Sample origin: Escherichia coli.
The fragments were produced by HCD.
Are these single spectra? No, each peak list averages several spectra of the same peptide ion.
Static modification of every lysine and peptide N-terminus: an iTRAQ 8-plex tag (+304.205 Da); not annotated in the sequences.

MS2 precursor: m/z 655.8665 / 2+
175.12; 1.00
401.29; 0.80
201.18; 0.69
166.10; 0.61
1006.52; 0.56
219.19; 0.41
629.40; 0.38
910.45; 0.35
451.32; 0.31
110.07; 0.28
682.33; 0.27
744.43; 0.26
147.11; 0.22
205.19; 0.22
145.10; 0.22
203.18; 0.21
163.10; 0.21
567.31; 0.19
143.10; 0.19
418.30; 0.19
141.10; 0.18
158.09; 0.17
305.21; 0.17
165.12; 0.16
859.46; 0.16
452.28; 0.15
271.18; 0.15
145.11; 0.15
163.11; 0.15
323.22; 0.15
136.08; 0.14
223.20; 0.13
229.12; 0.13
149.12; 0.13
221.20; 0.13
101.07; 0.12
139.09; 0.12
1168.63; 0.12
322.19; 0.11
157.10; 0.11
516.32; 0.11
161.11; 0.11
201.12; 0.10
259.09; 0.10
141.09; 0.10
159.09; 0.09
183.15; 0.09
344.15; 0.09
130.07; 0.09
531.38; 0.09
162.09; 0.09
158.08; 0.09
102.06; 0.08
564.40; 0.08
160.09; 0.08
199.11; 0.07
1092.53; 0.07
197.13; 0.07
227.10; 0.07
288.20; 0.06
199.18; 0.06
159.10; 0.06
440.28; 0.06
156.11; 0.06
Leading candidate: FDDIDLLR
Probability correct: 0.99
Elemental formula: C52[13C]7H95N14[15N]O18
Calculated mass: 1309.7185 Da
Share of listed intensity explained: 35%
Backbone bonds with an ion: 7 of 7
Protein's organism: Escherichia coli
Residues whose order the peaks leave open: none
Assignments: 158.09: y1-NH3 | 175.12: y1 | 271.18: y2-NH3 | 288.20: y2 | 305.21: tag ion | 344.15: DDI internal | 401.29: y3 | 452.28: b1 | 516.32: y4 | 567.31: b2 | 629.40: y5 | 682.33: b3 | 744.43: y6 | 859.46: y7 | 910.45: b5